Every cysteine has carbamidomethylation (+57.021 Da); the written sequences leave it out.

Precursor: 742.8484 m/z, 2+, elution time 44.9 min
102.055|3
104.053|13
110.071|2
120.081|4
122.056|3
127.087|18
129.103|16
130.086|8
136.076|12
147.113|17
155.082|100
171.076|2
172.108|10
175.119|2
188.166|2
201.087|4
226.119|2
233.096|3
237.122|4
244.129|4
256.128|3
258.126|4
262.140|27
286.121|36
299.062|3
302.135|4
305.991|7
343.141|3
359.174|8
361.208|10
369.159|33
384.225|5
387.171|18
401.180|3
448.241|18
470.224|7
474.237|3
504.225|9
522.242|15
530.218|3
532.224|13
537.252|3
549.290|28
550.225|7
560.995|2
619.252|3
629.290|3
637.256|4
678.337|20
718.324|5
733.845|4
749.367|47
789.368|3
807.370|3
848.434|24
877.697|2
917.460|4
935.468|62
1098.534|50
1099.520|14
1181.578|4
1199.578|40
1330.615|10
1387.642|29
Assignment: PGMTYSVAETSVDK
Match confidence: 0.99
Modified residues: none; Precursor mass error: -2.8 ppm; Share of listed intensity explained: 88%; Cleavages seen: 13 of 13; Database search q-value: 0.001; Protein: Cytosol non-specific dipeptidase (pepD, Q189Q4); Residues: 295-308; Protein's organism: Clostridioides difficile; Precursor neutral mass: 1483.682 Da; Termini: one end was not made by the enzyme
Assigned peaks:
102.055|3 <immonium E>
104.053|13 <immonium M>
110.071|2 <unknown>
120.081|4 <unknown>
122.056|3 <unknown>
127.087|18 <a2>
129.103|16 <y1-H2O>
130.086|8 <y1-NH3>
136.076|12 <immonium Y>
147.113|17 <y1>
155.082|100 <b2>
171.076|2 <unknown>
172.108|10 <unknown>
175.119|2 <unknown>
188.166|2 <unknown>
201.087|4 <int. AE>
226.119|2 <unknown>
233.096|3 <int. MT>
237.122|4 <unknown>
244.129|4 <y2-H2O>
256.128|3 <unknown>
258.126|4 <a3>
262.140|27 <y2>
286.121|36 <b3>
299.062|3 <unknown>
302.135|4 <int. AET>
305.991|7 <unknown>
343.141|3 <unknown>
359.174|8 <a4>
361.208|10 <y3>
369.159|33 <b4-H2O>
384.225|5 <unknown>
387.171|18 <b4>
401.180|3 <unknown>
448.241|18 <y4>
470.224|7 <unknown>
474.237|3 <unknown>
504.225|9 <unknown>
522.242|15 <a5>
530.218|3 <unknown>
532.224|13 <b5-H2O>
537.252|3 <unknown>
549.290|28 <y5>
550.225|7 <b5>
560.995|2 <unknown>
619.252|3 <b6-H2O>
629.290|3 <unknown>
637.256|4 <b6>
678.337|20 <y6>
718.324|5 <b7-H2O>
733.845|4 <prec-H2O^2+>
749.367|47 <y7>
789.368|3 <b8-H2O>
807.370|3 <b8>
848.434|24 <y8>
877.697|2 <unknown>
917.460|4 <y9-H2O>
935.468|62 <y9>
1098.534|50 <y10>
1099.520|14 <unknown>
1181.578|4 <y11-H2O>
1199.578|40 <y11>
1330.615|10 <y12>
1387.642|29 <y13>

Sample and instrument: Organism(s): Clostridioides difficile 630. The sample: strain: 630; material: spores; extract: total spore proteins, urea 8 M. The protease used was trypsin. Instrument = Q Exactive HF; fragmentation = HCD.